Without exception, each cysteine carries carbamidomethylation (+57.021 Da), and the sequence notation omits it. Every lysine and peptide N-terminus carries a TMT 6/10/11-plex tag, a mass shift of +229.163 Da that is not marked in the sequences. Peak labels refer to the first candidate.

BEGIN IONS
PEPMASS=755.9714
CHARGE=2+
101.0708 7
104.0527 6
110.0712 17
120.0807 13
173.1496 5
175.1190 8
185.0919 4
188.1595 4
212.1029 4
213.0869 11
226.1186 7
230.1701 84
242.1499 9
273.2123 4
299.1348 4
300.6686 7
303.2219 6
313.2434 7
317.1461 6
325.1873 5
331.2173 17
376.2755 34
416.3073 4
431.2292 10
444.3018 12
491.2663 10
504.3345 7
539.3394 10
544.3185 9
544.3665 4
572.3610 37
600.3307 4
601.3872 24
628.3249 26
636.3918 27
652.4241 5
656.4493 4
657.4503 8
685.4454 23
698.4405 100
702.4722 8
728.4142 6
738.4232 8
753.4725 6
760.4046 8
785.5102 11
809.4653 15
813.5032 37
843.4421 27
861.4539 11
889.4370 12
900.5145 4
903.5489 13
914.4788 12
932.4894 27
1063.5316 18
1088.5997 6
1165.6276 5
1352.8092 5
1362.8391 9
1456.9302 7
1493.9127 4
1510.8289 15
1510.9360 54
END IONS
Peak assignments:
y1 +K 376.2755
y2 +Q 504.3345
y3 +P 601.3872
y4 +P 698.4405
b1 +T 331.2173
b2 +I 444.3018
b3 +Q 572.3610
b4 +L 685.4454
b5 +Q 813.5032
y5-NH3 809.4653
a1 303.2219
a2 416.3073
a3 544.3665
a4 657.4503
a5 785.5102
parent 1510.9360
imm(Q) 101.0708
cleaved tag 230.1701
Peptide: TIQLQPPQK
Posterior probability: 0.99
PTMs: only the fixed ones
Molecular formula: C63[13C]8H121N15[15N]2O18
Monoisotopic mass: 1509.9285 Da
Intensity explained: 53%
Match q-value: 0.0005

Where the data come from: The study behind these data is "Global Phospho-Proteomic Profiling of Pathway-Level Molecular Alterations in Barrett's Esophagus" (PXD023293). In terms of species, the sample is from Homo sapiens. Pilot study mapping proteome and phosphoproteome changes in Barrett's esophagus lesions versus paired adjacent normal squamous tissue and biopsies from non-Barrett's patients. Two cohorts of ten biopsies each (discovery, deeply fractionated; validation, shallow) were TMT-multiplexed, with phosphopeptide enrichment. Recorded for this sample: material: esophageal biopsy; multiplexed: Barrett's esophagus, paired adjacent normal and non-Barrett's control biopsies. The protease used was trypsin. Instrument: Q Exactive HF-X. Peaks come from MaxQuant's processed lists, in which most multiply charged fragments are given as 1+.